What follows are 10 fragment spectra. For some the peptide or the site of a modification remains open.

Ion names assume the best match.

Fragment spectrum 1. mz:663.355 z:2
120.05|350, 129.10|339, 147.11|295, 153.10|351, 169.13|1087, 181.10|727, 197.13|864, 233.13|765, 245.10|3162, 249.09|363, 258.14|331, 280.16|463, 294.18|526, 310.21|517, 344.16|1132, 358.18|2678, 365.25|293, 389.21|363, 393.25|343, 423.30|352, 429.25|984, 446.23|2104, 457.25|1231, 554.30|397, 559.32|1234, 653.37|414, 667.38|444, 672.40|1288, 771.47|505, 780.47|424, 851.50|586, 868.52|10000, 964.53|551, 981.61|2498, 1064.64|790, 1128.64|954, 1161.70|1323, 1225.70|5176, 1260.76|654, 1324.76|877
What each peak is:
120.05 a1
129.10 y1-H2O
147.11 y1
249.09 b2
344.16 b3-H2O
964.53 y8
Proposed peptide: M[Oxidation]TIPTIEYLTK, 90%
Modified residues: oxidation on M1; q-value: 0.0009

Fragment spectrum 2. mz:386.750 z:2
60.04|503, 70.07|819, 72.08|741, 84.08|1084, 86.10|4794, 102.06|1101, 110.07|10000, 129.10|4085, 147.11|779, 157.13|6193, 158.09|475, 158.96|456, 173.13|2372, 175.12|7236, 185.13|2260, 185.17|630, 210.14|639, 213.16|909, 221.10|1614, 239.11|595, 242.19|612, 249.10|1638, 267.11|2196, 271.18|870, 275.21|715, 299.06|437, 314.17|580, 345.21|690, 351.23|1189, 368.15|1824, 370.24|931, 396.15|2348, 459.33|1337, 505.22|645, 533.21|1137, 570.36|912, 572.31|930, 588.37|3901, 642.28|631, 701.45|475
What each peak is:
84.08 K-NH3 immonium
86.10 L/I immonium
102.06 E immonium
129.10 y1-H2O
147.11 y1
157.13 a2
185.13 b2
275.21 y2
314.17 b3
351.23 y6^2
459.33 y4
570.36 y5-H2O
588.37 y5
701.45 y6
Proposed peptide: ALEALKK, 65%; else AIEAIKK, 35%
The I/L forms fit the peaks equally well.

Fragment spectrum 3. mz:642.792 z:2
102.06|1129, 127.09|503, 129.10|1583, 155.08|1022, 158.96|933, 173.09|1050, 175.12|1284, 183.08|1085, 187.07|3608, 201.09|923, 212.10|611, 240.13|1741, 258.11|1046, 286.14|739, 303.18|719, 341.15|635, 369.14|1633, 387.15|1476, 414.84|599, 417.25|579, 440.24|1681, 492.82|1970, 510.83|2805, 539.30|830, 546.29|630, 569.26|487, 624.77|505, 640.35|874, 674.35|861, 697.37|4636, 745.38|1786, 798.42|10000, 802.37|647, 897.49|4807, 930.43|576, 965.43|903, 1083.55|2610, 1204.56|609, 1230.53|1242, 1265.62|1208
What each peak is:
102.06 E immonium
127.09 a2
155.08 b2
802.37 y8
930.43 y9
Proposed peptide: GPEAQEGRPAESG, 90%
Modified residues: none; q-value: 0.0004

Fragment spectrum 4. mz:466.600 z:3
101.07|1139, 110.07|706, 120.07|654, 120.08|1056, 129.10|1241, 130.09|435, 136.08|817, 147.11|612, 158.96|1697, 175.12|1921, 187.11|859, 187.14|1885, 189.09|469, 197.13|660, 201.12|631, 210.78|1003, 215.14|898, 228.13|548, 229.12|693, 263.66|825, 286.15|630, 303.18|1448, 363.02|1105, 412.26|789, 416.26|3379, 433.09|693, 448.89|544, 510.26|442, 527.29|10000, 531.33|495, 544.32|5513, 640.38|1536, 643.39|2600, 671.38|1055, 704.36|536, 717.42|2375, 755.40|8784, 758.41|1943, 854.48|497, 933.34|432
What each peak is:
101.07 Q immonium
175.12 y1
201.12 internal-DI-CO
228.13 internal-VQ
229.12 internal-DI
286.15 y2-NH3
303.18 y2
412.26 b4
416.26 y3
510.26 b5-NH3
527.29 b5
544.32 y4
640.38 b6
643.39 y5
755.40 b7
758.41 y6
854.48 b8
Proposed peptide: RLAADIDVQLQR, 99%
Modified residues: none; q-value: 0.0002

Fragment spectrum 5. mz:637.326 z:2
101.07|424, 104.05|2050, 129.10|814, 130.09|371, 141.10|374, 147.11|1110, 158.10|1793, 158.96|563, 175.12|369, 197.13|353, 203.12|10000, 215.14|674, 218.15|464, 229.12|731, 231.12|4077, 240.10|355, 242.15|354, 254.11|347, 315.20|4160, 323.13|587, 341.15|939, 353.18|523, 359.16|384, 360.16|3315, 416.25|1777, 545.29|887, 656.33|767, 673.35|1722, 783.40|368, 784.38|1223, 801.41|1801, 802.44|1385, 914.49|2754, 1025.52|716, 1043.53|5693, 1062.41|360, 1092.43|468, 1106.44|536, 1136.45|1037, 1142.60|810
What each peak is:
101.07 Q immonium
104.05 M immonium
129.10 y1-H2O
130.09 y1-NH3
147.11 y1
203.12 a2
218.15 y2
229.12 internal-VE
231.12 b2
242.15 internal-LQ
315.20 y3
341.15 internal-QET-H2O
359.16 internal-QET
360.16 b3
416.25 y4
545.29 y5
656.33 y6-NH3
673.35 y6
783.40 y7-H2O
784.38 y7-NH3
801.41 y7
914.49 y8
1025.52 y9-H2O
1043.53 y9
1142.60 y10
Proposed peptide: MVELQQETPAK, 99%
Modified residues: none; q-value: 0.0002

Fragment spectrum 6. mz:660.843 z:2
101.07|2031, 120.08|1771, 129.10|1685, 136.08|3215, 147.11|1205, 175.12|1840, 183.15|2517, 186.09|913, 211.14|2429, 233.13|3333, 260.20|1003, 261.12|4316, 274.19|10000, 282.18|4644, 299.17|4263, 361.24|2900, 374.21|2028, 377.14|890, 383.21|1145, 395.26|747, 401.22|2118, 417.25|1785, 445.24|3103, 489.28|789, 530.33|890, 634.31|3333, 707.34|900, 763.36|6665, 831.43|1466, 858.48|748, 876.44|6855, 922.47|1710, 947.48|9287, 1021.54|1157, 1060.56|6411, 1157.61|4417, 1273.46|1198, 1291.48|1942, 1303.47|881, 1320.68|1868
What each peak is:
136.08 Y immonium
175.12 y1
183.15 internal-PL-CO
211.14 internal-PL
233.13 a2
261.12 b2
274.19 y2
282.18 internal-PLA
374.21 b3
395.26 internal-PLAI
417.25 a4
445.24 b4
634.31 y6
763.36 y7
876.44 y8
947.48 y9
1060.56 y10
1157.61 y11
1320.68 precursor
Proposed peptide: YPLAIESTGDVR, 99%
Modified residues: none; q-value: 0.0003

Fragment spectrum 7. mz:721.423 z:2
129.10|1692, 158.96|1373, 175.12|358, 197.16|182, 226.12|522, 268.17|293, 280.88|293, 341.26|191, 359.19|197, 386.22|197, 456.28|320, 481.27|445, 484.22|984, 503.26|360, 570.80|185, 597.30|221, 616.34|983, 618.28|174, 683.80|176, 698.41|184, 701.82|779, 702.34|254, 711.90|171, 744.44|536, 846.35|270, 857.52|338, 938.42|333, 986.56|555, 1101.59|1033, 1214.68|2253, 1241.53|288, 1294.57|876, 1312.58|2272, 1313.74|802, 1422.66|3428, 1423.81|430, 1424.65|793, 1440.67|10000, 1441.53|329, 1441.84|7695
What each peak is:
175.12 y1
341.26 b3
456.28 b4
616.34 y6
698.41 b6
744.44 y7
857.52 y8
986.56 y9
1101.59 y10
1214.68 y11
1313.74 y12
1441.84 precursor
Proposed peptide: KVLDELKGEIAAR, 99%
Modified residues: none; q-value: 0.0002

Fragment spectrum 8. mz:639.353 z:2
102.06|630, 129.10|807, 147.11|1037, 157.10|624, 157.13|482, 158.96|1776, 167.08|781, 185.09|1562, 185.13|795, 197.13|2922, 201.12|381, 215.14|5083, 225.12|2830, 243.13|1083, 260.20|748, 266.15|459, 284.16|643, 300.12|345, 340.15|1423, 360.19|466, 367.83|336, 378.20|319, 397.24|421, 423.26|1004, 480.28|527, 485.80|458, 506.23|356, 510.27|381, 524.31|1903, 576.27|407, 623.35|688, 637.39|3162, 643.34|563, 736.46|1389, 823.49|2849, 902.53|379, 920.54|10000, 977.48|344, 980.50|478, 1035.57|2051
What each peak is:
102.06 a1
129.10 y1-H2O
147.11 y1
157.10 internal-PS-CO
167.08 internal-PS-H2O
185.09 internal-PS
215.14 a2
225.12 b2-H2O
243.13 b2
260.20 y2
266.15 internal-PSV-H2O
284.16 internal-PSV
300.12 internal-DPS
340.15 b3-H2O
360.19 internal-LTY-H2O
378.20 internal-LTY
397.24 internal-PSVL
423.26 y3
524.31 y4
637.39 y5
736.46 y6
823.49 y7
902.53 y8-H2O
920.54 y8
1035.57 y9
Proposed peptide: ELDPSVLTYIK, 99%
Modified residues: none; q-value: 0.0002

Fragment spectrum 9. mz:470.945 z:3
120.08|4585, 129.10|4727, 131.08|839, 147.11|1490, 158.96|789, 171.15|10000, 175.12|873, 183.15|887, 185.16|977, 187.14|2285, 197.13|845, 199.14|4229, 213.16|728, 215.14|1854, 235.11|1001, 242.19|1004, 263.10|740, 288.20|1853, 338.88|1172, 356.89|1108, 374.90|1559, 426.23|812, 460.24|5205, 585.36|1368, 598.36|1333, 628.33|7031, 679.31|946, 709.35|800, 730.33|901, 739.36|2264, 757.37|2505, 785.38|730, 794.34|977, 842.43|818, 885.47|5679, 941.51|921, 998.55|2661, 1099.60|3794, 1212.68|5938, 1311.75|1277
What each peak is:
129.10 y1-H2O
147.11 y1
171.15 a2
185.16 internal-VI-CO
187.14 internal-IT-CO
197.13 internal-IT-H2O
199.14 b2
213.16 internal-VI
215.14 internal-IT
242.19 internal-IK
426.23 internal-KEPA
460.24 y4
628.33 y6
739.36 y7-H2O
757.37 y7
885.47 y8
998.55 y9
1099.60 y10
1212.68 y11
1311.75 y12
Proposed peptide: VVITIKEPAPSEK, 99%
Modified residues: none; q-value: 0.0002

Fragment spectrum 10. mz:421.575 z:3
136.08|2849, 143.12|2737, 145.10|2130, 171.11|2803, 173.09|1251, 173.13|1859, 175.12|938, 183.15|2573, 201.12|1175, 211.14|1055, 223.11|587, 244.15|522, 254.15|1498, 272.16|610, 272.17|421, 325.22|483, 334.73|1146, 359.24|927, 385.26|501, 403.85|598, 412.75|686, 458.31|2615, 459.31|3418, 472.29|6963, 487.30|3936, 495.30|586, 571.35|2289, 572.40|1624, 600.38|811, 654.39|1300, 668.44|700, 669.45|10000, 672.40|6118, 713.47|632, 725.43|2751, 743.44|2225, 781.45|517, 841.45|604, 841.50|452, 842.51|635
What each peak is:
136.08 Y immonium
175.12 y1
223.11 a2
244.15 y4^2
412.75 y7-H2O^2
487.30 y4
600.38 y5
713.47 y6
842.51 y7
Proposed peptide: YSGIELIPSKR, 99%
Modified residues: none; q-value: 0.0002

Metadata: Taxonomy: Nitrososphaera viennensis EN76. The study characterises the membrane protein complexes of the ammonia-oxidizing archaeon Nitrososphaera viennensis to determine the subunit composition of the ammonia monooxygenase (AMO) complex. Membrane proteins from bioreactor-grown cells were separated by blue native PAGE, and gel bands were analysed by proteomics. The main AMO band was further resolved by SDS-Tricine-PAGE, and an AmoC band was digested with trypsin, chymotrypsin or GluC to distinguish AmoC homologs. Enzyme: trypsin. Spectrometer: Q Exactive HF. These are deconvoluted peaks, so an ion of higher charge, the precursor included, can appear at its 1+ m/z.